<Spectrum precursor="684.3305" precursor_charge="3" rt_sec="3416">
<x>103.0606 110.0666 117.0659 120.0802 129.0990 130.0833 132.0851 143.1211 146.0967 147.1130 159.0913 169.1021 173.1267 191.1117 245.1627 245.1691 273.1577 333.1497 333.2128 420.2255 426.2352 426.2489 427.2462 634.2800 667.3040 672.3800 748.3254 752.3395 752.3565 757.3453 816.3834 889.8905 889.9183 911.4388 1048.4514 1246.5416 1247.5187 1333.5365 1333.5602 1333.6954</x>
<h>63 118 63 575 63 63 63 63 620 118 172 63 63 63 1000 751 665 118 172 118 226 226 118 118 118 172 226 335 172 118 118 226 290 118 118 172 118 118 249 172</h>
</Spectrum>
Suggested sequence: [+26.0157]-VFFQGISPTHYNGDEWK
Confidence: 75%
Alternatives: none
Explained peaks: F immonium at 120.0802, y1-H2O at 129.0990, y1-NH3 at 130.0833, y1 at 147.1130, W immonium at 159.0913, a2 at 245.1627, b2 at 273.1577, FQG internal at 333.1497, b3 at 420.2255, y5 at 634.2800, y11 2+ at 667.3040, y6 at 748.3254, y13 2+ at 752.3395, y14 2+ at 816.3834, y15 2+ at 889.9183, y8 at 1048.4514, y10 at 1246.5416, y11 at 1333.5602

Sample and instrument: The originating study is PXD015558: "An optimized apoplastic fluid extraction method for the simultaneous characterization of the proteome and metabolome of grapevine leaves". Material from Vitis vinifera was analysed. Proteins were proteolysed with trypsin. The instrument was TripleTOF 6600.